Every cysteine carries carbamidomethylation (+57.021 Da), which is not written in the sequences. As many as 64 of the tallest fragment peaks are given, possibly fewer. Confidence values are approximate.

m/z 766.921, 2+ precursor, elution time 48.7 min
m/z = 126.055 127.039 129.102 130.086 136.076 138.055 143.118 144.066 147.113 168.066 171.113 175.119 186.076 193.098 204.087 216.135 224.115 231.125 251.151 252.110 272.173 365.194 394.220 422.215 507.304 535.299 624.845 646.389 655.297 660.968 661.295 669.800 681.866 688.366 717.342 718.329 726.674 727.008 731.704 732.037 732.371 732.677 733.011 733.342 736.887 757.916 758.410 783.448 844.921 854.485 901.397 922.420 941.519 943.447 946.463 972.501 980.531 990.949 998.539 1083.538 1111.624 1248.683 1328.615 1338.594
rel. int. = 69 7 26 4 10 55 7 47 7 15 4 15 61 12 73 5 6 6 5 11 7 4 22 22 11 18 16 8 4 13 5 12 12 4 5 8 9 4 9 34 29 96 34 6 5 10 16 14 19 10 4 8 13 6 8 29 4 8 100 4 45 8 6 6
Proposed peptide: AVNHLGSAHTSAIVR
Confidence: almost certain
Alternatives: nothing close
Modified residues: none
Elemental formula: C65H109N23O20
Intensity explained: 31%
Bond coverage: 9 of 14
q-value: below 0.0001
Protein match: KETTIN (Bmkettin, Q8T103)
Location: 1255-1269
Taxon: Bombyx mori
Neutral mass: 1531.827 Da
Fragment matches: a2 at 143.118, b2 at 171.113, y1 at 175.119, int NHL at 365.194, a4 at 394.220, b4 at 422.215, a5 at 507.304, b5 at 535.299, y12(2+) at 624.845, y6 at 646.389, y13(2+) at 681.866, precursor-18(2+) at 757.916, precursor-17(2+) at 758.410, y7 at 783.448, y8 at 854.485, y9 at 941.519, y10-18 at 980.531, y10 at 998.539, y11 at 1111.624, y12 at 1248.683

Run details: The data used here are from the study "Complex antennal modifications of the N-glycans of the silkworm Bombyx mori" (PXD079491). The sample was sourced from Bombyx mori. Sample details: extract: HILIC glycopeptide enrichment, trypsin in-solution digest. Digestion was done with trypsin. Measured on Q Exactive HF (HCD).